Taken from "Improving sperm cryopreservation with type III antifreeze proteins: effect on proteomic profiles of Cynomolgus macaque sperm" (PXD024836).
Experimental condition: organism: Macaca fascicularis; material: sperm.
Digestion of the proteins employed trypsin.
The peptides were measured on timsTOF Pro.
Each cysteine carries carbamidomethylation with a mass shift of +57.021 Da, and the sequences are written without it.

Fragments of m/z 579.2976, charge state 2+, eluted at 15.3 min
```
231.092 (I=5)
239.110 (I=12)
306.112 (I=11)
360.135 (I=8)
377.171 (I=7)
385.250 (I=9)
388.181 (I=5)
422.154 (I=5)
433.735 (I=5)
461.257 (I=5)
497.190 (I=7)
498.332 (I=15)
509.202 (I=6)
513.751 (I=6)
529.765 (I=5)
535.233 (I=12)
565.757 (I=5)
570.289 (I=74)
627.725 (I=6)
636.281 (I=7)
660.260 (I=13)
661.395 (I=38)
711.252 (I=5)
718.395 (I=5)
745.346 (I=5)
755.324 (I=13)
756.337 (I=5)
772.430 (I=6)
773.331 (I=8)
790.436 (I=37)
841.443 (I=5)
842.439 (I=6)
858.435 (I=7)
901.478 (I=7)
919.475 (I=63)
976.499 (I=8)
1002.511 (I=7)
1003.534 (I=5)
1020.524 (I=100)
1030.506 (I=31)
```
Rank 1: HTEEYLLPR 99%
PTMs: none; Chemical formula: C52H80N14O16; Precursor mass error: -6.1 ppm; Share of listed intensity explained: 72%; Bond coverage: 6 of 8; Neutral mass: 1156.581 Da; Residues whose order the peaks leave open: L7-R9
Identified fragments:
1020.524,y8
570.289,precursor-H2O 2+
919.475,y7
661.395,y5
790.436,y6
498.332,y4
755.324,b6-H2O
660.260,b5
535.233,int EEYL
239.110,b2
385.250,y3
360.135,int TEE
773.331,b6
1002.511,y8-H2O
497.190,b4
772.430,y6-H2O
745.346,a6